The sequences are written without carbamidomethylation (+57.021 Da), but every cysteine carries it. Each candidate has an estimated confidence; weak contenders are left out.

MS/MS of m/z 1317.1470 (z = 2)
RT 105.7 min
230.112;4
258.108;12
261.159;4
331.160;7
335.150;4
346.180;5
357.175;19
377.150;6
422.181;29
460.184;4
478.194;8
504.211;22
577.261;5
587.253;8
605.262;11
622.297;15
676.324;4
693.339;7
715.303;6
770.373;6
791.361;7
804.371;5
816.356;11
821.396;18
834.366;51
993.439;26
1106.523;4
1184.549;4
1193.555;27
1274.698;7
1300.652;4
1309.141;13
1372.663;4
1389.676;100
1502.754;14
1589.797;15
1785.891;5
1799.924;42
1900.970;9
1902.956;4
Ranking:
#1 (+43.01)-DVVM(+15.99)TQTPLSLPVSLGDQASISCR [90%]
Modifications: carbamylation on the N-terminus and oxidation on M4 | Calculated mass: 2632.2837 Da | Matched intensity: 89% | Neutral mass: 2632.279 Da | Order not fixed by the main ion series: D1-V2, P8-L9, P12-V13, G16-D17, S20-I21, C23-R24
Fragment annotation:
230.112;4 [a2]
258.108;12 [b2]
261.159;4 [?]
331.160;7 [int(TQT)]
335.150;4 [y2]
346.180;5 [int(VVM(+15.99))]
357.175;19 [b3]
377.150;6 [int(M(+15.99)TQ)]
422.181;29 [y3]
460.184;4 [?]
478.194;8 [int(M(+15.99)TQT)]
504.211;22 [b4]
577.261;5 [a5]
587.253;8 [b5-H2O]
605.262;11 [b5]
622.297;15 [y5]
676.324;4 [?]
693.339;7 [y6]
715.303;6 [b6-H2O]
770.373;6 [?]
791.361;7 [?]
804.371;5 [y7-NH3]
816.356;11 [b7-H2O]
821.396;18 [y7]
834.366;51 [b7]
993.439;26 [y9]
1106.523;4 [y10]
1184.549;4 [?]
1193.555;27 [y11]
1274.698;7 [?]
1300.652;4 [?]
1309.141;13 [?]
1372.663;4 [y13-NH3]
1389.676;100 [y13]
1502.754;14 [y14]
1589.797;15 [y15]
1785.891;5 [?]
1799.924;42 [y17]
1900.970;9 [y18]
1902.956;4 [?]

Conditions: Derived from Homo sapiens. Conditions of this sample: strain: IM-9; material: cells; genotype: overexpression of HA-PTTG1; treatment: anti-HA immunoprecipitation (bait HA-PTTG1); extract: anti-HA agarose immunoprecipitate, SDS-PAGE gel bands. Protein cleavage by trypsin. Precursors were fragmented using HCD; instrument: LTQ Orbitrap.